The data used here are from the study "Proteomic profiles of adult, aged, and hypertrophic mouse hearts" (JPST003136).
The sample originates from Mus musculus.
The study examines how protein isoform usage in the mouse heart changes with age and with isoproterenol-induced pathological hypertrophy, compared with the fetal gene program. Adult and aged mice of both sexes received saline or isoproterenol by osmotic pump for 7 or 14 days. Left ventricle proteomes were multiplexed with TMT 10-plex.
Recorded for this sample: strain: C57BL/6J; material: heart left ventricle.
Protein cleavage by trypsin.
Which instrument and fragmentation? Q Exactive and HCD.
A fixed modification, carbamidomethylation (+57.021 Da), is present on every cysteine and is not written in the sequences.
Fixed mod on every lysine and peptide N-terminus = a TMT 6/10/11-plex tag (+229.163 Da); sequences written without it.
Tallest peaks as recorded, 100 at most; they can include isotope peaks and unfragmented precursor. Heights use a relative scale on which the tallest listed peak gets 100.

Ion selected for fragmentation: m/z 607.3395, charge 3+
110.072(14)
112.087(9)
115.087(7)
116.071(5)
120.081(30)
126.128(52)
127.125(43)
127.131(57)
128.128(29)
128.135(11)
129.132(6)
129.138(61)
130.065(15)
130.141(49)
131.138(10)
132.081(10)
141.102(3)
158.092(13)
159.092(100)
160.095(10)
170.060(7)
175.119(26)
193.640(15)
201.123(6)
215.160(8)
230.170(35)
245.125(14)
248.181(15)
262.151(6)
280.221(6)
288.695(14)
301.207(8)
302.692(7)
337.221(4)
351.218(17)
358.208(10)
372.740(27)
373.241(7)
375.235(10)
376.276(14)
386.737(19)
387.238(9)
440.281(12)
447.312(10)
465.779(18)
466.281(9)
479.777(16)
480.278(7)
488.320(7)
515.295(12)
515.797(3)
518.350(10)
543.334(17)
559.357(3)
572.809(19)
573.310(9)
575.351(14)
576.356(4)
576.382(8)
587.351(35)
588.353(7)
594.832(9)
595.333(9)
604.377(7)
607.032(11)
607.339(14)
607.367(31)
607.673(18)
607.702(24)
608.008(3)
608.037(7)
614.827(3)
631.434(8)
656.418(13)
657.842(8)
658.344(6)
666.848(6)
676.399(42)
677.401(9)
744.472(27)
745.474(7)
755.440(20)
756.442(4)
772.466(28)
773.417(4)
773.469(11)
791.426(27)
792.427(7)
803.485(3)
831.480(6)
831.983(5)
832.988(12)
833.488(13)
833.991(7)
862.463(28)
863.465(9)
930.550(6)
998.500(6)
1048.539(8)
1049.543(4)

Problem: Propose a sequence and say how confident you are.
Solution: RAFPAWADTSILSR
Probability correct: 99%

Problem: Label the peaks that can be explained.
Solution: 175.119 = y1, 262.151 = y2, 375.235 = y3, 488.320 = y4, 575.351 = y5, 676.399 = y6, 791.426 = y7, 862.463 = y8, 1048.539 = y9, 193.640 = b1++, 604.377 = b3, 302.692 = b3++, 351.218 = b4++, 772.466 = b5, 386.737 = b5++, 479.777 = b6++, 515.295 = b7++, 572.809 = b8++, 666.848 = b10++, 158.092 = y1-NH3, 245.125 = y2-NH3, 358.208 = y3-NH3, 773.417 = y7-H2O, 440.281 = b2-NH3, 587.351 = b3-NH3, 755.440 = b5-NH3, 657.842 = b10-H2O++, 576.382 = a3, 744.472 = a5, 607.339 = precursor+++, 201.123 = int(SI), 112.087 = imm R-NH3, 120.081 = imm F, 159.092 = imm W, 230.170 = cleaved tag, 126.128 = reporter ion, 127.125 = reporter ion, 127.131 = reporter ion, 128.128 = reporter ion, 128.135 = reporter ion, 129.132 = reporter ion, 129.138 = reporter ion, 130.141 = reporter ion, 131.138 = reporter ion, 160.095 = imm W iso1, 387.238 = b5++ iso1, 480.278 = b6++ iso1, 515.797 = b7++ iso1, 573.310 = b8++ iso1, 576.356 = y5 iso1, 588.353 = b3-NH3 iso1, 607.673 = precursor+++ iso1, 608.008 = precursor+++ iso2, 658.344 = b10-H2O++ iso1, 677.401 = y6 iso1, 745.474 = a5 iso1, 756.442 = b5-NH3 iso1, 773.469 = b5 iso1, 792.427 = y7 iso1, 863.465 = y8 iso1, 1049.543 = y9 iso1

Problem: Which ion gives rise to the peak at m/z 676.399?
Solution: m/z 676.399 is identified as y6, representing the last 6 residues (TSILSR), charge 1+.